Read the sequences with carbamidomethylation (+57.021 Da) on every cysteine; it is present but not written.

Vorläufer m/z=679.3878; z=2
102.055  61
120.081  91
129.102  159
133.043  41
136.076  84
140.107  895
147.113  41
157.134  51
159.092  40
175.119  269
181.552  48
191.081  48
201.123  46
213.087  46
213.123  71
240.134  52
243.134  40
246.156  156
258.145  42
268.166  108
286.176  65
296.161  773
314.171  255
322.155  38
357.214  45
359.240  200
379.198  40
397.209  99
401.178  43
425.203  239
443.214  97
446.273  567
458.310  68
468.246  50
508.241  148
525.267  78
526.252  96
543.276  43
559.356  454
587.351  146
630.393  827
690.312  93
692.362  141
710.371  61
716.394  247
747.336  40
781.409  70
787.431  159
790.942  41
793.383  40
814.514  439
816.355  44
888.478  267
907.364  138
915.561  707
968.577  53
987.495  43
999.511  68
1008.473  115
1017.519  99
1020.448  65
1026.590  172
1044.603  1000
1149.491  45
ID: EK(+56.03)ETK(+56.03)ALSLAR [fairly high]
Formula: C59H104N16O20; Precursor mass error: -0.2 ppm; Bonds covered: 9 of 10; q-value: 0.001; Observed mass: 1356.761 Da
Interpreted peaks:
y9 1044.603
y6 630.393
b2-H2O 296.161
y8 915.561
y4 446.273
y5 559.356
y7 814.514
y1 175.119
b2 314.171
b3-H2O 425.203
y3 359.240
y9-H2O 1026.590
y2 246.156
b3 443.214
b4-H2O 526.252
b6-H2O 781.409
a2 286.176
a1 102.055
b5-H2O 710.371
internal LS 201.123
internal TK(+56.03)A 357.214

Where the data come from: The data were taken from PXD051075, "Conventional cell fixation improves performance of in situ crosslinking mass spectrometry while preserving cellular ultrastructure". The study covers Escherichia coli and Homo sapiens. Sample conditions: strain: A549; material: cells; treatment: 4% formaldehyde fixation; dose: 1 mM labeling reagent; time: 30 min labeling; medium: Ham's F-12K with 10% FBS. Digestion enzyme: trypsin. Fragmentation: HCD; instrument: Orbitrap Eclipse.